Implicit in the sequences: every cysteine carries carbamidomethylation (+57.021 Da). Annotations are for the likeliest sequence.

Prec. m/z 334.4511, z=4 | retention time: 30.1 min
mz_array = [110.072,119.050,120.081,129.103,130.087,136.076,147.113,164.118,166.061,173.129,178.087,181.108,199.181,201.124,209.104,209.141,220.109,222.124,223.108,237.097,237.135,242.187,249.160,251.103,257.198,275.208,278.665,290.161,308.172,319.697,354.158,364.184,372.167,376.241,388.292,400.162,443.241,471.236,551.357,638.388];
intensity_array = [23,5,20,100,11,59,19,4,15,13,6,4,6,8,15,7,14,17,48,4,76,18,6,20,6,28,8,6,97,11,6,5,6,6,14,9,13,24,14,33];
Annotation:
m/z 129.103: y1-H2O
m/z 308.172: b3
m/z 237.135: b2
m/z 136.076: Imm-Y
m/z 223.108: internal SY-CO
m/z 638.388: y5
m/z 275.208: y2
m/z 471.236: b4
m/z 110.072: Imm-H
m/z 251.103: internal SY
m/z 147.113: y1
m/z 242.187: internal LK
m/z 209.104: internal HA
m/z 388.292: y3
m/z 551.357: y4
m/z 443.241: a4
m/z 173.129: internal IS-CO
m/z 130.087: y1-NH3
m/z 319.697: y5++
m/z 201.124: internal IS
m/z 209.141: a2
m/z 372.167: internal HAY
m/z 376.241: y6++
m/z 257.198: y2-H2O
m/z 290.161: b3-H2O
m/z 364.184: internal ISY
m/z 181.108: internal HA-CO
Rank 1: VHAYIISYLKK
ID confidence: 99%
Chemical formula: C65H103N15O15; Calculated monoisotopic mass: 1333.7758 Da; Precursor mass error: -0.4 ppm; Matched intensity: 85%; Bonds covered: 9 of 10; Neutral mass: 1333.775 Da; Order taken from the database: V1-H2

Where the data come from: The sample was taken from Homo sapiens. The sample: strain: HEK293T; material: cell lysate; genotype: Flag empty vector; treatment: bait: none (Flag empty vector control); extract: anti-FLAG M2 immunoprecipitation, whole gel lane. The protein sample was treated with trypsin for digestion. Data were collected with HCD fragmentation on Q Exactive HF.